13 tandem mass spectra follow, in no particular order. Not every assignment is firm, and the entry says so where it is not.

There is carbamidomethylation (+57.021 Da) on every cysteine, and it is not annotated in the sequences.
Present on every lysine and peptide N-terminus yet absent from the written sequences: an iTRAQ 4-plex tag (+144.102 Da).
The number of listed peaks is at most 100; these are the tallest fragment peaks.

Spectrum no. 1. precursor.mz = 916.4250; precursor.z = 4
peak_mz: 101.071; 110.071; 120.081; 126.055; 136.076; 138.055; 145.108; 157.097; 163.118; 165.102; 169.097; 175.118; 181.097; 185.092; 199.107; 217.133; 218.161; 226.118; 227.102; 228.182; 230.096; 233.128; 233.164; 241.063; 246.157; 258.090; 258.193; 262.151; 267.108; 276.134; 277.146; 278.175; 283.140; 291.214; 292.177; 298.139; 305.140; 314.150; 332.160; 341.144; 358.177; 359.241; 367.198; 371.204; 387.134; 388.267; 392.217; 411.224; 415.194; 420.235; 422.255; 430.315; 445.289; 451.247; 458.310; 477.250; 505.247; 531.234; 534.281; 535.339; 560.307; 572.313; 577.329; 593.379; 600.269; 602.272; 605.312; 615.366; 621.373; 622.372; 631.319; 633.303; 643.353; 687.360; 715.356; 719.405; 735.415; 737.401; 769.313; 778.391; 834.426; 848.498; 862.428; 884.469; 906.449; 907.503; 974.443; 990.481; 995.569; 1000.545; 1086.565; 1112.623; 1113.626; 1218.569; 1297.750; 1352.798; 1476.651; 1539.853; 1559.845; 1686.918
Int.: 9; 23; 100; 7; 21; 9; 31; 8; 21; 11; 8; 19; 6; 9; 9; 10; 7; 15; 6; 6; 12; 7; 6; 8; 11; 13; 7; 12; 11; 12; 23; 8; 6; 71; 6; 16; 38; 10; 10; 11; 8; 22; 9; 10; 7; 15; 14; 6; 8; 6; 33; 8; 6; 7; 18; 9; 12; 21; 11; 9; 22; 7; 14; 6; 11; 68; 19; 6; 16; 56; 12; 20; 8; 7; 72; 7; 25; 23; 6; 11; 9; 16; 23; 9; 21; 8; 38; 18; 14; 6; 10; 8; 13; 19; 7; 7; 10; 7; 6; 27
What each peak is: none made
Peptide matches: no confident match

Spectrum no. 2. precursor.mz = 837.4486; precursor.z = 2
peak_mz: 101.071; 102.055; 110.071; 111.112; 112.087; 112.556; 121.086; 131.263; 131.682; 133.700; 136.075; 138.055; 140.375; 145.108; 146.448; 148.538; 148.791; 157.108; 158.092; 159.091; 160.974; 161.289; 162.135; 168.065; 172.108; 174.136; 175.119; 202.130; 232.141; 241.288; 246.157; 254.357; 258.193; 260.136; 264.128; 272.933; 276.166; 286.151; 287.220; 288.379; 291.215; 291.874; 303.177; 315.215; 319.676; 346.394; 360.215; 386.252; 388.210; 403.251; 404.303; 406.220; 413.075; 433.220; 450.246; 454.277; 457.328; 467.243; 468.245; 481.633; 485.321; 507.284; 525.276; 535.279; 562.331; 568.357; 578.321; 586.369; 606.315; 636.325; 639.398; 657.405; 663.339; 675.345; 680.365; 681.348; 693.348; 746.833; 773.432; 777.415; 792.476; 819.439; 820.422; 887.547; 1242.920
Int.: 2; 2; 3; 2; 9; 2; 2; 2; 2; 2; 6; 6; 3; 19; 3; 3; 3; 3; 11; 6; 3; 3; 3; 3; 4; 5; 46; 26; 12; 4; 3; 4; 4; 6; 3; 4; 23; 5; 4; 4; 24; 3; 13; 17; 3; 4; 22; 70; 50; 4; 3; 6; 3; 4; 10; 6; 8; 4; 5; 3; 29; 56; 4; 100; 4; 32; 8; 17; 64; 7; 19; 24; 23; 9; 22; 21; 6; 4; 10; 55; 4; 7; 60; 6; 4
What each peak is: none made
Peptide matches: unknown

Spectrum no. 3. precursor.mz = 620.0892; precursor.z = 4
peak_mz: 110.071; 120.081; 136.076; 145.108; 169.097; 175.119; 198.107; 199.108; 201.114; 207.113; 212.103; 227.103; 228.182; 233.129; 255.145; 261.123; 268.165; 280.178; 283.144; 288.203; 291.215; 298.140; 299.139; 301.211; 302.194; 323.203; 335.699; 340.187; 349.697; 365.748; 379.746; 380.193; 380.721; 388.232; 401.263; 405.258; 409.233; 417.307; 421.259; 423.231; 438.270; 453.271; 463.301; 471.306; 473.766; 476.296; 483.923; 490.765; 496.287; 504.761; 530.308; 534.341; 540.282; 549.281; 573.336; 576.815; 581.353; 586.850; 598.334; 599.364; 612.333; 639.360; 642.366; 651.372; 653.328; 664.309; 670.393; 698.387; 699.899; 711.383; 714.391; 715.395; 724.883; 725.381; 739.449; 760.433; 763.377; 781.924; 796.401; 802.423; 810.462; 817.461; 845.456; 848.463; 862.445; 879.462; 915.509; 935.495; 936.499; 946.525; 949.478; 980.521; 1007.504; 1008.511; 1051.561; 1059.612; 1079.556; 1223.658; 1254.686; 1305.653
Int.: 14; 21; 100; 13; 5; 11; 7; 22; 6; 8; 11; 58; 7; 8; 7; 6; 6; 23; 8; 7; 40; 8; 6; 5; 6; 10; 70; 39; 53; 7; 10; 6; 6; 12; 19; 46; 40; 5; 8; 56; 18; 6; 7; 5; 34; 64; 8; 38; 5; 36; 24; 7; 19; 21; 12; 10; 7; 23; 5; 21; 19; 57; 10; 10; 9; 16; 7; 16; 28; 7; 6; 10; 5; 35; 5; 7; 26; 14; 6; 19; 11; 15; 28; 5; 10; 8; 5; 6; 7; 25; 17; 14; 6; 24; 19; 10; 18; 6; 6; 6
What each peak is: none made
Peptide matches: unidentified

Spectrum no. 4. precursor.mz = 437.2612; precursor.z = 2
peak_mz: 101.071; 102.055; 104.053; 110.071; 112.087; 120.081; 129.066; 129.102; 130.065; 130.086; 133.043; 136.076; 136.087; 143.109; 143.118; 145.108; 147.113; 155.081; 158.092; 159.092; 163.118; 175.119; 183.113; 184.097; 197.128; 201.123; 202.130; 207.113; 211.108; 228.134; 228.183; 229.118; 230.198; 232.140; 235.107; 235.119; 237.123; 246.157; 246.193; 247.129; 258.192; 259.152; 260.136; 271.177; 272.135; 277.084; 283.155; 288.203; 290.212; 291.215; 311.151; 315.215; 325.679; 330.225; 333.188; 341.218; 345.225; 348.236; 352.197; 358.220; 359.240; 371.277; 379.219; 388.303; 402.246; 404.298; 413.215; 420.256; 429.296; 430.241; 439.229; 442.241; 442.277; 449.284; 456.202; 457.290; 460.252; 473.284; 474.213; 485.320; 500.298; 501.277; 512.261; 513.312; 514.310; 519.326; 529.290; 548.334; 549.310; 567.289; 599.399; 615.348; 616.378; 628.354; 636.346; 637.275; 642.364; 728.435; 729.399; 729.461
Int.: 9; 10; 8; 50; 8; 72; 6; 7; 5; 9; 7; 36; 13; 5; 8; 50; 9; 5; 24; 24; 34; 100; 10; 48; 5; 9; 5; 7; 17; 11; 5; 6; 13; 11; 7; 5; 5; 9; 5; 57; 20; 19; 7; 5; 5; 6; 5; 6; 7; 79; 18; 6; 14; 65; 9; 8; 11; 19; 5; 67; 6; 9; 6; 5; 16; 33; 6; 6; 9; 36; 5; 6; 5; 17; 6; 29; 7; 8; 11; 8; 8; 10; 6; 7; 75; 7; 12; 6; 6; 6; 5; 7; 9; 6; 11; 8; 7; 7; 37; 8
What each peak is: none made
Peptide matches: unassigned

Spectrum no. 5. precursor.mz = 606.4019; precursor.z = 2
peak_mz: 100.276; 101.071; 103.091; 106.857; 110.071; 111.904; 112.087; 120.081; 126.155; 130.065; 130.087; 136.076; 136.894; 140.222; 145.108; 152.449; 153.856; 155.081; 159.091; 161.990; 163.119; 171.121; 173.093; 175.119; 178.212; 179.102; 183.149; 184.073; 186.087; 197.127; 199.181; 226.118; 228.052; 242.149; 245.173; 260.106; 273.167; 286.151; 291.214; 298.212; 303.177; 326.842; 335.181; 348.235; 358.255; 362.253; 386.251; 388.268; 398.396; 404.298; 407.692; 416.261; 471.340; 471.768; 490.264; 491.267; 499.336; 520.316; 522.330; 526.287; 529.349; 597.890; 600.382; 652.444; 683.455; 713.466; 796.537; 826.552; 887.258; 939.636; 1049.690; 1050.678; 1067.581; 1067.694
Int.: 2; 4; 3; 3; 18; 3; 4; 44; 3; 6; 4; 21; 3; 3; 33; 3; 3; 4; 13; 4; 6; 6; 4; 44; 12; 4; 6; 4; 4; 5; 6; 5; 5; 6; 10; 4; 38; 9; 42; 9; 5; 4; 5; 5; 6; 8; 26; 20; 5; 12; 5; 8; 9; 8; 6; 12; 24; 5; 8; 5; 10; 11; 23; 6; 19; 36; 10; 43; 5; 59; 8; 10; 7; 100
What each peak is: 101.071 is Q immonium; 112.087 is R-NH3 immonium; 145.108 is cleaved tag; 175.119 is y1; 242.149 is int(LQ); 245.173 is a1; 273.167 is b1; 286.151 is y2-NH3; 298.212 is int(LLA); 303.177 is y2; 358.255 is a2; 386.251 is b2; 416.261 is y3; 471.340 is a3; 499.336 is b3; 529.349 is y4; 597.890 is precursor-NH3++; 600.382 is y5; 683.455 is b5; 713.466 is y6; 796.537 is b6; 826.552 is y7; 939.636 is y8
Peptide matches:
* QLLLALLQR | 0.98
Matched intensity: 47% | Cleavages seen: 8 of 8 | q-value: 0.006 | From protein: Serine/threonine-protein kinase ULK1 (Ulk1, O70405)

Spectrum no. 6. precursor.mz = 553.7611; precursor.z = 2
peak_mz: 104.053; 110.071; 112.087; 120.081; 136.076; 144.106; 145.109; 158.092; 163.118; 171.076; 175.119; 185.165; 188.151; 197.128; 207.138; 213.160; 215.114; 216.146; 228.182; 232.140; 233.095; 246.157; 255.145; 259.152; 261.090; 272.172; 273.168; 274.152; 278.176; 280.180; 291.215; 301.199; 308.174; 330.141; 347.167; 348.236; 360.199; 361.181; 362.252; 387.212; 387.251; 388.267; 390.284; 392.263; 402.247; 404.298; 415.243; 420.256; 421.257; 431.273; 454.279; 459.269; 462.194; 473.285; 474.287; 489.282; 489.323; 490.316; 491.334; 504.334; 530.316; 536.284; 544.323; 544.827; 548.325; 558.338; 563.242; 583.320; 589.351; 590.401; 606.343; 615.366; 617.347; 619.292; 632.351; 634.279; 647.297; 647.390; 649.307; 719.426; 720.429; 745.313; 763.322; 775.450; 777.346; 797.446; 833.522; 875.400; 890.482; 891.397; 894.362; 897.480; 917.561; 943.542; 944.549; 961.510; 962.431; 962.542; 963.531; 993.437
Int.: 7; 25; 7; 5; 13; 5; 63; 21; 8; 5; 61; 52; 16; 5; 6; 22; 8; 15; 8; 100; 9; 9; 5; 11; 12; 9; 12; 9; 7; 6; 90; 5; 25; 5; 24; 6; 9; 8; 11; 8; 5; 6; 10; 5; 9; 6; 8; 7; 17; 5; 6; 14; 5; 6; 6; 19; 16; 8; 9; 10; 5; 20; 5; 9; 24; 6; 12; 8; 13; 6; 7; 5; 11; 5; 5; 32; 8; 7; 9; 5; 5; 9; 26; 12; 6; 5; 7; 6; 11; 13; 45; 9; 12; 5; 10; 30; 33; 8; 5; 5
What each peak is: none made
Peptide matches: none found

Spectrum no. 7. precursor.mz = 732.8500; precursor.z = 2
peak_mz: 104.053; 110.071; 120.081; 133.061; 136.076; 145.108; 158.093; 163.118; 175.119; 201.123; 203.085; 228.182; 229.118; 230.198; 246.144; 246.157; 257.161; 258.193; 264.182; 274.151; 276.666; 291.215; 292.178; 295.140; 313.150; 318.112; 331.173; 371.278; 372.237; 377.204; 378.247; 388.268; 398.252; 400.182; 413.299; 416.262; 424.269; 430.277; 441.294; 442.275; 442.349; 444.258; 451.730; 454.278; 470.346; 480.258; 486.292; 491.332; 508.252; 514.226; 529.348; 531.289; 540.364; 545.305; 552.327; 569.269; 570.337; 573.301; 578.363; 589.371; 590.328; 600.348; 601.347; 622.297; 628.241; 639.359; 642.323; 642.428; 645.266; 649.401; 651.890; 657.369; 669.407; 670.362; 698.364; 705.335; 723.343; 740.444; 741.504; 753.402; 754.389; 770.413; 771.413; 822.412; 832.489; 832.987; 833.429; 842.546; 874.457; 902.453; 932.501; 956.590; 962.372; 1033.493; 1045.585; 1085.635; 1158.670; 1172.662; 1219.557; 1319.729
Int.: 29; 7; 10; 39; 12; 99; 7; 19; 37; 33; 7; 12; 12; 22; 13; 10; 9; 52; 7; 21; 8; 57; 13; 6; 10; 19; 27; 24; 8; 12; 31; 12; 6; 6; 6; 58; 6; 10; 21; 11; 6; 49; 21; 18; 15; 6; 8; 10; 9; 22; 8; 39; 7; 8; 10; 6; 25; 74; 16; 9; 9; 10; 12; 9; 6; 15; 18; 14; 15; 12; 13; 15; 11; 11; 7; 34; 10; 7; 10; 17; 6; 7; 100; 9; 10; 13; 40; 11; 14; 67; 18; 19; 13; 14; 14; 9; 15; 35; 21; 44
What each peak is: none made
Peptide matches: unassigned

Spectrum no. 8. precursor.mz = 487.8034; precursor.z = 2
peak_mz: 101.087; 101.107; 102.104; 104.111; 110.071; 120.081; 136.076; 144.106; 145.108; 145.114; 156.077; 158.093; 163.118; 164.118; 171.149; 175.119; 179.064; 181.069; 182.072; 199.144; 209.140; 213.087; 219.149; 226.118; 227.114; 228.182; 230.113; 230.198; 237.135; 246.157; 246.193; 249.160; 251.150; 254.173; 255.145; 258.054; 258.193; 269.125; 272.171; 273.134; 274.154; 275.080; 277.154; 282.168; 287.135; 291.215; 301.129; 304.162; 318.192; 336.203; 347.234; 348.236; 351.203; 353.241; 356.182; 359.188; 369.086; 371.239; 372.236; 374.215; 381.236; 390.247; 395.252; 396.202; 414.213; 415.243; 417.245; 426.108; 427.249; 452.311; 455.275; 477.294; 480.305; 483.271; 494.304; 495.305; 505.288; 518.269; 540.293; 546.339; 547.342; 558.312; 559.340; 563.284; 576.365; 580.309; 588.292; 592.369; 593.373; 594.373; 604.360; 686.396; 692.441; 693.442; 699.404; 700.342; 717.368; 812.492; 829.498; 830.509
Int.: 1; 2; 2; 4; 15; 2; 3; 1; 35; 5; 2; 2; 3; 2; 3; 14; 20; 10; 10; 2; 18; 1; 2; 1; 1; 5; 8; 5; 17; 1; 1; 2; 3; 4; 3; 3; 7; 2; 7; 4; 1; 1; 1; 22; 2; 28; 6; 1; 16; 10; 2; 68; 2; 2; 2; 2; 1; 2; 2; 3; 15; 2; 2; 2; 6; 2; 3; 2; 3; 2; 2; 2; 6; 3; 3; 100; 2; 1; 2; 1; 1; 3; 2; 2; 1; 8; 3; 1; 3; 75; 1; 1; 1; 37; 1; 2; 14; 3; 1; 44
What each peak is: none made
Peptide matches: none found

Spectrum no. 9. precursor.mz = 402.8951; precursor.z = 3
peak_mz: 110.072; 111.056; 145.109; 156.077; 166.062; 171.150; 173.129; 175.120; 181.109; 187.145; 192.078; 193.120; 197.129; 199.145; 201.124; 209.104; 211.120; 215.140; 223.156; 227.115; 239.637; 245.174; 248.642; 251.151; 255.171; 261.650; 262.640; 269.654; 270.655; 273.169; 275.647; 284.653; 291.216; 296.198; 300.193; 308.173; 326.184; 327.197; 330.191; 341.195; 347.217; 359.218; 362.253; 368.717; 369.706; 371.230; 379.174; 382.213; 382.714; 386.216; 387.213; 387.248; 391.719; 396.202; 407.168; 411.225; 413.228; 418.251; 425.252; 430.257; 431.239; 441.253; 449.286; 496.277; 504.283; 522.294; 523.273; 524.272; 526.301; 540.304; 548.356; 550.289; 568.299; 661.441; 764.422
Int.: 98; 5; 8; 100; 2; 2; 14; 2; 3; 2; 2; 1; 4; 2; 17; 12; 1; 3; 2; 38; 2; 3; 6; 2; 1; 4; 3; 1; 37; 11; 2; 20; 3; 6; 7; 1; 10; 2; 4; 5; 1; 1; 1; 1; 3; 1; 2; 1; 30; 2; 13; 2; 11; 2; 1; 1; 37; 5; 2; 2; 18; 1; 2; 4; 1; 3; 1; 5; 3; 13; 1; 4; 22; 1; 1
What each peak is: none made
Peptide matches: not identified

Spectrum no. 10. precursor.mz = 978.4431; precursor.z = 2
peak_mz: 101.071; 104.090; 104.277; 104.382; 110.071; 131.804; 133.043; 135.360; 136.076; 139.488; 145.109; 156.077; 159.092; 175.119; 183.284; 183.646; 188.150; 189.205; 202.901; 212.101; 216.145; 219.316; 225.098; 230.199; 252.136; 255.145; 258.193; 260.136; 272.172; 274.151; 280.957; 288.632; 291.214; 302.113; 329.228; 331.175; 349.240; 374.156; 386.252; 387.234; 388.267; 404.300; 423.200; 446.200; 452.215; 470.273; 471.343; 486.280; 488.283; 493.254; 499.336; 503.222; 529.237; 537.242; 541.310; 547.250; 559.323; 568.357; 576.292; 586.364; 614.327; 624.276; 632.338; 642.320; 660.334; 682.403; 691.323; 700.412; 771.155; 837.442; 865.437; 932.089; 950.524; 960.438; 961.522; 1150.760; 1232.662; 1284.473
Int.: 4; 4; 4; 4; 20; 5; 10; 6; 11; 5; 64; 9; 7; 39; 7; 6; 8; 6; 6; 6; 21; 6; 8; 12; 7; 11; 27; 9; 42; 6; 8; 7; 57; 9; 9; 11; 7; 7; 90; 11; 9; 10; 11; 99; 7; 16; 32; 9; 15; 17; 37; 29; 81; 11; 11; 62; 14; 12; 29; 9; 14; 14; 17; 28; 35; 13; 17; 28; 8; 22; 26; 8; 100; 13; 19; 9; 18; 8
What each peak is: 101.071 is Q immonium; 133.043 is C(cam) immonium; 145.109 is cleaved tag; 175.119 is y1; 230.199 is a1; 258.193 is b1; 387.234 is b2; 470.273 is b3-H2O; 488.283 is b3; 541.310 is b4-H2O; 559.323 is b4; 576.292 is y4; 691.323 is y5; 1284.473 is y10
Peptide matches:
* LETALCSCADDCLQR | 0.90
Matched intensity: 18% | Cleavages seen: 8 of 14 | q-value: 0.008 | From protein: Ectonucleotide pyrophosphatase/phosphodiesterase family member 3 (Enpp3, Q6DYE8)

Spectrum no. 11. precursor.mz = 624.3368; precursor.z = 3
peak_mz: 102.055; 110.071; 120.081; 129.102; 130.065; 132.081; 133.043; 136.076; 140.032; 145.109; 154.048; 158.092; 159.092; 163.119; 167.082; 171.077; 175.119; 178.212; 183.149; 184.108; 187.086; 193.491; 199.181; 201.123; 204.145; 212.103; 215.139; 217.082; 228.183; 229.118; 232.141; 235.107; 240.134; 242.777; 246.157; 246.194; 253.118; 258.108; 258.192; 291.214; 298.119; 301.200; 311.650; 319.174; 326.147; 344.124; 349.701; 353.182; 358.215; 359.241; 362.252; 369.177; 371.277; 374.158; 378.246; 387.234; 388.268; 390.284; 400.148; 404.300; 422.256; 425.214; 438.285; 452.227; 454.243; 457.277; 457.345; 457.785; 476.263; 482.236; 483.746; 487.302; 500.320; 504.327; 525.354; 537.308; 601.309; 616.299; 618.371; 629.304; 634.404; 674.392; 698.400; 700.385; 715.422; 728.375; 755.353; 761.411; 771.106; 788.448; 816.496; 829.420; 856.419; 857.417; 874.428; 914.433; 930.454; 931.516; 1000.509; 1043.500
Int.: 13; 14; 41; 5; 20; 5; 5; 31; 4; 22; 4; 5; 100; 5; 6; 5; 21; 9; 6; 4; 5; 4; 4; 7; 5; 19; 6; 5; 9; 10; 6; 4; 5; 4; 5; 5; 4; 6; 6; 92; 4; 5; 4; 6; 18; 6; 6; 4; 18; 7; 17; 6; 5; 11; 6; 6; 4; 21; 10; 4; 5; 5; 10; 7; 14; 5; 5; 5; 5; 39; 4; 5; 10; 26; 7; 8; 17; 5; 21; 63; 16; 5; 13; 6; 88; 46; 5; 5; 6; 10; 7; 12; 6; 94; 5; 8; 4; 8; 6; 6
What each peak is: none made
Peptide matches: not identified

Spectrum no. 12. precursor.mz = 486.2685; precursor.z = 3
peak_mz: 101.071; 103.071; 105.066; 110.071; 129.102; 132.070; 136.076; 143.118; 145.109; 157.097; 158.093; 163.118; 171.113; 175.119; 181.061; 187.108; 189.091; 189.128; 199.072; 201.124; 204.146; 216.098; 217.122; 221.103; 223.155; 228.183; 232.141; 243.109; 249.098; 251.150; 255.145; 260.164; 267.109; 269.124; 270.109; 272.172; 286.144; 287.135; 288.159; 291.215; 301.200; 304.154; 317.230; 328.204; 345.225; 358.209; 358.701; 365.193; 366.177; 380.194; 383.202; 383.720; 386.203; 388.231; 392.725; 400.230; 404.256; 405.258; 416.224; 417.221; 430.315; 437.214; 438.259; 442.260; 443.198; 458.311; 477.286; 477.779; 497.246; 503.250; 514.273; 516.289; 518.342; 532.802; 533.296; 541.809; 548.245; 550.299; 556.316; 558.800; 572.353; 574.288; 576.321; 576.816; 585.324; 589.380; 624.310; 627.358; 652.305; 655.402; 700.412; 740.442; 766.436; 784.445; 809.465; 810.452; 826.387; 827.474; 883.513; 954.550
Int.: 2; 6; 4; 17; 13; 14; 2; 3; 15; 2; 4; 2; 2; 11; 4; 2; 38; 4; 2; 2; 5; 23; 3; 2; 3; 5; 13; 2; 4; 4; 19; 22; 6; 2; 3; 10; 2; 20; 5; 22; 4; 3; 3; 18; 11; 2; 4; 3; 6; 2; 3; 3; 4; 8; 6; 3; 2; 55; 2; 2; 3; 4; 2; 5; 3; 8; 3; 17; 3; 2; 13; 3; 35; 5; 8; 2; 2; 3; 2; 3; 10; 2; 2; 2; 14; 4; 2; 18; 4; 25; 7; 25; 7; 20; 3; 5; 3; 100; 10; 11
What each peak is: none made
Peptide matches: unassigned

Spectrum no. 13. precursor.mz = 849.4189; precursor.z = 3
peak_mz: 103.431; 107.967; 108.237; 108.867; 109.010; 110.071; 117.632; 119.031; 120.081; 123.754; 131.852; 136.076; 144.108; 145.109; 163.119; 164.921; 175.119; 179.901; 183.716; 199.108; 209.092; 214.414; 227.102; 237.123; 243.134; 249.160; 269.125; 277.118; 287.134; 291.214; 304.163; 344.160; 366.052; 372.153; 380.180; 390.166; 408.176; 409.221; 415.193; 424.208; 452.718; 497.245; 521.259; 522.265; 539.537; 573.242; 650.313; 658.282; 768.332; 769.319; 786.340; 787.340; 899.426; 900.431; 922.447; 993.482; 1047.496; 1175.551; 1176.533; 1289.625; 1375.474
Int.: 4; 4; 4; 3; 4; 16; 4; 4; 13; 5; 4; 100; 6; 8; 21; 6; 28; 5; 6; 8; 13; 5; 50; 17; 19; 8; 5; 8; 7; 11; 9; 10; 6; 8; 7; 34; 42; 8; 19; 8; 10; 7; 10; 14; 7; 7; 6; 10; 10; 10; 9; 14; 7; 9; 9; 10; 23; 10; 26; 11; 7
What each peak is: none made
Peptide matches: unknown

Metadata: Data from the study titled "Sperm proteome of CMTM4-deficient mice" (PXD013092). The origin of the sample is Mus musculus. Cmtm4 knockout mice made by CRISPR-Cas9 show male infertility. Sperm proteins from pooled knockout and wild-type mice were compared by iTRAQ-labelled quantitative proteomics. The peptides result from digestion with trypsin. Measurements were performed with Q Exactive as the instrument.